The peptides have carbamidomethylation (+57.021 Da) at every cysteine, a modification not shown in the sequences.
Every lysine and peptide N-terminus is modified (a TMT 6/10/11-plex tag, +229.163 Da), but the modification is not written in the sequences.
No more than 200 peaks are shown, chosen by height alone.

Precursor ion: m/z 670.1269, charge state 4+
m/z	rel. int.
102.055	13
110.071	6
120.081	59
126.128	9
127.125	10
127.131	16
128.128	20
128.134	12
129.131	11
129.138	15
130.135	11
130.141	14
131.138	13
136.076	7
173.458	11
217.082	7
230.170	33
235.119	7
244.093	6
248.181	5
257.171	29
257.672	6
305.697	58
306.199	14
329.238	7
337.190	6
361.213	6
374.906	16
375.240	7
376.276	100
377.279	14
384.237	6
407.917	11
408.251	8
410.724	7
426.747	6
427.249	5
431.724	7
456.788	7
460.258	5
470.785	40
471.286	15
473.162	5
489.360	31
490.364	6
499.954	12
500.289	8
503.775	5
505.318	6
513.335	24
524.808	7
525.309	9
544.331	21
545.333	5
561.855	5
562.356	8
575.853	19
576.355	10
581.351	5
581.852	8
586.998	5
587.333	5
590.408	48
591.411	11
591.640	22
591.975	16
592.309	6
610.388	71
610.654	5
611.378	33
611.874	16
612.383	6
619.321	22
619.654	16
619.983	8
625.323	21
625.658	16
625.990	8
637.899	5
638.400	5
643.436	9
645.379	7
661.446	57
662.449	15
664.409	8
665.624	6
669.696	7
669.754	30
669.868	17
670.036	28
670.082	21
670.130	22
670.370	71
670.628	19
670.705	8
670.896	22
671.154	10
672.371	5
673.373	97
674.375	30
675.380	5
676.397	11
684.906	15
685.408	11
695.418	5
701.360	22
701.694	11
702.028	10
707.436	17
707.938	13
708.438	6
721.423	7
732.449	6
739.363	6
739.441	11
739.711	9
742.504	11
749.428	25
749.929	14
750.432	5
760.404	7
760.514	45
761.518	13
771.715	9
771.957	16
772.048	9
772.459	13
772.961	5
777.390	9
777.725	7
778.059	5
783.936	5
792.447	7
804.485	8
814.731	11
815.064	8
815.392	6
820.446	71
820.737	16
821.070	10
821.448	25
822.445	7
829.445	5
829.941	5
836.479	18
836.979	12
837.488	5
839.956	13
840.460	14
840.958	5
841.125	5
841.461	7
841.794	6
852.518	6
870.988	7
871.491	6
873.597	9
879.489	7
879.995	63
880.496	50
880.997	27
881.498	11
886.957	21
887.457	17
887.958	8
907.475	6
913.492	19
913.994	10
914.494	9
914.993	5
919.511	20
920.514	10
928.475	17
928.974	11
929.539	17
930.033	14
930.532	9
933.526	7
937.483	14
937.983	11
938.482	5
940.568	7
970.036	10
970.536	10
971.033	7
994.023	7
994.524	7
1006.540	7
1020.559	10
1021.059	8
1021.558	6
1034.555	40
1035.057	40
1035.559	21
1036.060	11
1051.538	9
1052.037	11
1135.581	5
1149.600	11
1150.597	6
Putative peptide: VTNEFVSEEGKFLEPHK (99%)
PTMs: only the fixed ones; Formula: C114[13C]12H196N25[15N]3O35; Precursor error: +2.0 ppm; Explained intensity: 49%; Backbone bonds with an ion: 14 of 16; Species: Homo sapiens; Neutral mass: 2676.478 Da; Order taken from the database: T2-N3, G10-K11
Peak annotations: {"102.055": "E immonium", "110.071": "H immonium", "120.081": "F immonium", "126.128": "tag reporter", "127.125": "tag reporter", "127.131": "tag reporter", "128.128": "tag reporter", "128.134": "tag reporter", "129.131": "tag reporter", "129.138": "tag reporter", "130.135": "tag reporter", "130.141": "tag reporter", "131.138": "tag reporter", "217.082": "int(SE)", "230.170": "cleaved tag", "235.119": "int(PH)", "244.093": "int(NE)", "257.171": "y2^2", "257.672": "y2^2 isotope", "305.697": "y3^2", "306.199": "y3^2 isotope", "329.238": "b1", "361.213": "y4-H2O^2", "376.276": "y1", "377.279": "y1 isotope", "513.335": "y2", "544.331": "b3", "545.333": "b3 isotope", "562.356": "int(GKF)", "586.998": "y11^3", "587.333": "y11^3 isotope", "610.388": "y3", "645.379": "a4", "665.624": "precursor-H2O^4", "670.130": "precursor^4", "673.373": "b4", "674.375": "b4 isotope", "675.380": "b4 2nd isotope", "707.436": "y8^2", "707.938": "y8^2 isotope", "708.438": "y8^2 2nd isotope", "721.423": "y4-H2O", "771.957": "y9^2", "772.459": "y9^2 isotope", "772.961": "y9^2 2nd isotope", "792.447": "a5", "820.446": "b5", "821.448": "b5 isotope", "822.445": "b5 2nd isotope", "836.479": "y10^2", "836.979": "y10^2 isotope", "837.488": "y10^2 2nd isotope", "839.956": "b11^2", "840.460": "b11^2 isotope", "840.958": "b11^2 2nd isotope", "841.461": "b11^2 3rd isotope", "852.518": "y5", "870.988": "y11-H2O^2", "871.491": "y11-H2O^2 isotope", "879.995": "y11^2", "880.496": "y11^2 isotope", "880.997": "y11^2 2nd isotope", "881.498": "y11^2 3rd isotope", "913.492": "b12^2", "913.994": "b12^2 isotope", "914.494": "b12^2 2nd isotope", "914.993": "b12^2 3rd isotope", "919.511": "b6", "920.514": "b6 isotope", "970.036": "b13^2", "970.536": "b13^2 isotope", "971.033": "b13^2 2nd isotope", "1006.540": "b7", "1034.555": "b14^2", "1035.057": "b14^2 isotope", "1035.559": "b14^2 2nd isotope", "1036.060": "b14^2 3rd isotope", "1135.581": "b8"}

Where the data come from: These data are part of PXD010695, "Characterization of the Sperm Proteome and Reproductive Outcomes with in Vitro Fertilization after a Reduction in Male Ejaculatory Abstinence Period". Sample organism: Homo sapiens. Recorded for this sample: material: sperm from semen; clinical group: normal. The protease here was trypsin. The peptide ions were fragmented by HCD; the mass spectrometer was Orbitrap Fusion.